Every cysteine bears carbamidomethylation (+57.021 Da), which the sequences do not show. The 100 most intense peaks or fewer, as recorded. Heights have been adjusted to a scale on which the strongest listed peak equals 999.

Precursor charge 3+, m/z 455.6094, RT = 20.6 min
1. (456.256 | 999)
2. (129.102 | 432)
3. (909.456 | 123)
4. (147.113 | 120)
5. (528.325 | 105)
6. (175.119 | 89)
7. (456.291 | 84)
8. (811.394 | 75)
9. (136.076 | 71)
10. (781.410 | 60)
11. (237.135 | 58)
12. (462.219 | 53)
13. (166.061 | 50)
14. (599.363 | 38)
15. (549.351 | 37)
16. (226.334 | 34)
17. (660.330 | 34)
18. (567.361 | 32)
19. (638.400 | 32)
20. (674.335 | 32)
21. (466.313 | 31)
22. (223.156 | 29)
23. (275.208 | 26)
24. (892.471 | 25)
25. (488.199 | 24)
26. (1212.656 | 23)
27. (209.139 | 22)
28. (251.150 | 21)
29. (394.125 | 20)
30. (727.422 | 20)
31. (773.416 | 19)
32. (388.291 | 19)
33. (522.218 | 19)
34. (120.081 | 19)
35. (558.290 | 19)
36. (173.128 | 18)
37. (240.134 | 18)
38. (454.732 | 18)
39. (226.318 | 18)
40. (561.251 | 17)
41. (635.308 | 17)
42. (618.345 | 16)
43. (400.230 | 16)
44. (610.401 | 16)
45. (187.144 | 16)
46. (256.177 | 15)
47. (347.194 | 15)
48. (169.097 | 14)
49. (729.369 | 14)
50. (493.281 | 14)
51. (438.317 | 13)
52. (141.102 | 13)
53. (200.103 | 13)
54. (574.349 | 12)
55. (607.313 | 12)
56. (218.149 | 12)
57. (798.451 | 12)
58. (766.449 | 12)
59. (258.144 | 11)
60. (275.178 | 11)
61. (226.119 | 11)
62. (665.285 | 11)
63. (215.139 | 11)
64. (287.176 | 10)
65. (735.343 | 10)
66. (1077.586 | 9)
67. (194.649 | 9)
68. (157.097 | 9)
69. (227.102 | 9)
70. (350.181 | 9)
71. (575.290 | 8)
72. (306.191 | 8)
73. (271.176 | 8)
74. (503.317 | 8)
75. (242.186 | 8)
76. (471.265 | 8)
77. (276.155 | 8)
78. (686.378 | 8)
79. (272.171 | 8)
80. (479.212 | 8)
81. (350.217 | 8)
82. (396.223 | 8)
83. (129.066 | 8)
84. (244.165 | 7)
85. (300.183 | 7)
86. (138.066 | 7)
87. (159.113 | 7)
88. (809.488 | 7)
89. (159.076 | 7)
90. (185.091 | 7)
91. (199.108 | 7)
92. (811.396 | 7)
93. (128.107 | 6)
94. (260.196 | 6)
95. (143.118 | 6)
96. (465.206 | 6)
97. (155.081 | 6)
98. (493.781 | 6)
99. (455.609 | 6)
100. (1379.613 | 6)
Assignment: RVPLTAQAPQRK, firm
Modifications: none
Chemical formula: C59H105N21O16
Calculated mass: 1363.8048 Da
Precursor mass error: +1.1 ppm
Share of listed intensity explained: 27%
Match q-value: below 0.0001
From protein: Protein phosphatase 1F (Ppm1f, Q9WVR7)
Species: Rattus norvegicus
Precursor neutral mass: 1363.806 Da
Residues whose order the peaks leave open: R1-V2, P3-L4, P9-R11
Ion assignments: y1-H2O 129.102 | y1 147.113 | y4 528.325 | y5 599.363 | b5-H2O 549.351 | b5 567.361 | b6 638.400 | b4 466.313 | y6 727.422 | b2-NH3^2+ 120.081 | a6 610.401 | b2 256.177 | a4 438.317 | y7 798.451 | b5-H2O^2+ 275.178 | y5^2+ 300.183 | precursor^3+ 455.609

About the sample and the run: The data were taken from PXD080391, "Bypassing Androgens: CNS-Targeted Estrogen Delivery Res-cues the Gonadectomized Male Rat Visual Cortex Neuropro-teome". Sample: Rattus norvegicus. Protease used: trypsin. Data acquired on Orbitrap Exploris 480.